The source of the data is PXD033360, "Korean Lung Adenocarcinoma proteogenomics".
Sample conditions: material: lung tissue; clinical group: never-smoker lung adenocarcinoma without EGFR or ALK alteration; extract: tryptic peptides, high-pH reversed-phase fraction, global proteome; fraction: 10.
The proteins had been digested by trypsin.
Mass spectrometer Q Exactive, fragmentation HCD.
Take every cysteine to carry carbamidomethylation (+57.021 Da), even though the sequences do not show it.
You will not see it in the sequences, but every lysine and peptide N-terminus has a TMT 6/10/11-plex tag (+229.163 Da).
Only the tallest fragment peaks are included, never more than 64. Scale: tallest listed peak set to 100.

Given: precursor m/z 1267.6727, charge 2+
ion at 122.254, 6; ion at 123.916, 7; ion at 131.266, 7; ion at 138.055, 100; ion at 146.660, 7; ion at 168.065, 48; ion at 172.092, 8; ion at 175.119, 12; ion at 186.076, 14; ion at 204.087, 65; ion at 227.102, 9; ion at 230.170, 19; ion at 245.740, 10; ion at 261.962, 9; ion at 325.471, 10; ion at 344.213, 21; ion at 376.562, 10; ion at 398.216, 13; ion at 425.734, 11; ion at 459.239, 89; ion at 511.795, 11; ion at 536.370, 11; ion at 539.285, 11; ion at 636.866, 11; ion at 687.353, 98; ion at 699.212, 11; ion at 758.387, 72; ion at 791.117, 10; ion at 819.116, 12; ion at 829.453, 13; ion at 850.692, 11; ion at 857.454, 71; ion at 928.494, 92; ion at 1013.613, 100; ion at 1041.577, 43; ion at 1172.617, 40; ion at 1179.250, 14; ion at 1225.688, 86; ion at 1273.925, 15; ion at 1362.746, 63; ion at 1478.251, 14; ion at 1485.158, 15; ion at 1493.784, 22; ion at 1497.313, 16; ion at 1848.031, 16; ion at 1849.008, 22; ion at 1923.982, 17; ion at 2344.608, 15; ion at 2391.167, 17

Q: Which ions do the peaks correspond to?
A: 175.119 = y1, 1013.613 = y10, 1225.688 = y12, 1362.746 = y13, 1493.784 = y14, 344.213 = b1, 459.239 = b2, 687.353 = b4, 758.387 = b5, 857.454 = b6, 928.494 = b7, 1041.577 = b8, 1172.617 = b9, 230.170 = intact tag

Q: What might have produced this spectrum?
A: NDLDAVALMHPDGSAVVVVLNR [0.90]

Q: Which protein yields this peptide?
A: Lysosomal acid glucosylceramidase (GBA1, P04062), residues 481 to 502.